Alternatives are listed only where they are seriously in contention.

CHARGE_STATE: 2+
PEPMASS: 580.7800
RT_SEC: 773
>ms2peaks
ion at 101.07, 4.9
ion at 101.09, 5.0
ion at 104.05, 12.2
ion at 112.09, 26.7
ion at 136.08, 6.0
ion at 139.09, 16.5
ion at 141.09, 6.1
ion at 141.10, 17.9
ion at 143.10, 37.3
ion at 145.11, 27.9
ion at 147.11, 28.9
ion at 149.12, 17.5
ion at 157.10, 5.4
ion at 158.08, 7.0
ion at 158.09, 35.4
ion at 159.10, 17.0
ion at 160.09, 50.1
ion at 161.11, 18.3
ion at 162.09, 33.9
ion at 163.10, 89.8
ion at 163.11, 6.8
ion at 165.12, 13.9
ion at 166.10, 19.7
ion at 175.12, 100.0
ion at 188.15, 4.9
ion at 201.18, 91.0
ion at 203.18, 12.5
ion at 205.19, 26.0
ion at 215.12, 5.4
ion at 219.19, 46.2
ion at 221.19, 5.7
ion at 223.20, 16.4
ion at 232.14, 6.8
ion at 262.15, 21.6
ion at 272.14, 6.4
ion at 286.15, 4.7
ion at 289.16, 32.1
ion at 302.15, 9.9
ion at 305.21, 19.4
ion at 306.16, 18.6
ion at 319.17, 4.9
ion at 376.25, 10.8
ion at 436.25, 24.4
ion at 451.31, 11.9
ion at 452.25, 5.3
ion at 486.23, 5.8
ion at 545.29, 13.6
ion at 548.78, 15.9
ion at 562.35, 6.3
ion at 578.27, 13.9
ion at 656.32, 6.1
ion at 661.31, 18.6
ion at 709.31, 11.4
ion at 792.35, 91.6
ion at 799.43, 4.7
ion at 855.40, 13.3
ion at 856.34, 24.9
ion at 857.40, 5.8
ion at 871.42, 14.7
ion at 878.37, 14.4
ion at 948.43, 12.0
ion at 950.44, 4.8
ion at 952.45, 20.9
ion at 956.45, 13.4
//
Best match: (+304.21)-M(+15.99)MMQSGR, likely, 80%; (+304.21)-MM(+15.99)MQSGR, unlikely, 15%
Neutral mass: 1159.545 Da
Explained peaks for the leading candidate: 175.12 = y1, 158.09 = y1-NH3, 112.09 = imm(R-NH3), 548.78 = parent-CH4SO(2+), 578.27 = y5, 104.05 = imm(M), 709.31 = y6, 302.15 = y3-NH3, 232.14 = y2, 215.12 = y2-NH3, 452.25 = b1, 319.17 = y3, 101.07 = imm(Q)

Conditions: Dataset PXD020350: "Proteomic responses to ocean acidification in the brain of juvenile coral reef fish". Sampled organism(s): Acanthochromis polyacanthus. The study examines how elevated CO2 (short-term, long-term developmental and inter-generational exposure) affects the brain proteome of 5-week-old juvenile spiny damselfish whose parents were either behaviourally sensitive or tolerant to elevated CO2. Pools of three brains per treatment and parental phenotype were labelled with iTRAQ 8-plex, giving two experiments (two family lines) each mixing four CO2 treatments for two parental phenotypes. For digestion, trypsin was used. The measurements were made on Q Exactive HF.